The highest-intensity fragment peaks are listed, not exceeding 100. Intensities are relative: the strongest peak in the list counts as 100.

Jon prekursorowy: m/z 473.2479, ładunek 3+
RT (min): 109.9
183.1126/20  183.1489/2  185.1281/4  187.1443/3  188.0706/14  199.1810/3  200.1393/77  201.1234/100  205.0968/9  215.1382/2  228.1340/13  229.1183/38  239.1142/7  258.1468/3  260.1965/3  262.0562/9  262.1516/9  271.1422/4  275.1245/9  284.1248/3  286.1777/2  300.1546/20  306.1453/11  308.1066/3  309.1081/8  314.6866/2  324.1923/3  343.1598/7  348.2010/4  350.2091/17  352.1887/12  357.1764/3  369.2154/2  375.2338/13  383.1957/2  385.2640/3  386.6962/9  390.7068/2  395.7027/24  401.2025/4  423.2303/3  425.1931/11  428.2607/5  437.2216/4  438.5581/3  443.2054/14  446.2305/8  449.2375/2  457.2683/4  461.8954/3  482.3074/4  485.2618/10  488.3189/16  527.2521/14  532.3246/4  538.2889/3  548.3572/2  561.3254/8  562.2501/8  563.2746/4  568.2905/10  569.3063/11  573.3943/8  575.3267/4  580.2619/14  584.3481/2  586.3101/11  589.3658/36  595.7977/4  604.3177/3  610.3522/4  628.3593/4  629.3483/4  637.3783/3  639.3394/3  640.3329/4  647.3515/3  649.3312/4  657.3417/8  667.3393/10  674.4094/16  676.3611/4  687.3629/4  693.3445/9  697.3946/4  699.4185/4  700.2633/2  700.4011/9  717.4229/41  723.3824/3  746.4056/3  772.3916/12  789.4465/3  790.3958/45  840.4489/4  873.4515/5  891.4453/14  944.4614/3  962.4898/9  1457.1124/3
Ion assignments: 205.0968 -> y1 +W, 306.1453 -> y2 +T, 443.2054 -> y3 +H, 580.2619 -> y4 +H, 693.3445 -> y5 +L, 790.3958 -> y6 +P, 395.7027 -> y6 2+, 891.4453 -> y7 +T, 446.2305 -> y7 2+, 962.4898 -> y8 +A, 538.2889 -> y9 2+ +L, 595.7977 -> y10 2+ +D, 228.1340 -> b2 +NI, 343.1598 -> b3 +D, 425.1931 -> y3-H2O, 562.2501 -> y4-H2O, 772.3916 -> y6-H2O, 386.6962 -> y6-H2O 2+, 873.4515 -> y7-H2O, 437.2216 -> y7-H2O 2+, 944.4614 -> y8-H2O, 200.1393 -> a2, 286.1777 -> internal LAT, 300.1546 -> internal DLA, 348.2010 -> internal PLH, 401.2025 -> internal DLAT, 485.2618 -> internal PLHH, 586.3101 -> internal PLHHT
Top hit: NIDLATPLHHTW (high)
Monoisotopic mass: 1416.7150 Da; Explained intensity: 38%; Source protein: Sec1 family domain-containing protein 1 (SCFD1, Q8WVM8); Location: 264-275; Neutral mass: 1416.722 Da; Stretches of unproven order: N1-I2

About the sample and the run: Sample source (organism): Homo sapiens. Fragmentation type: HCD.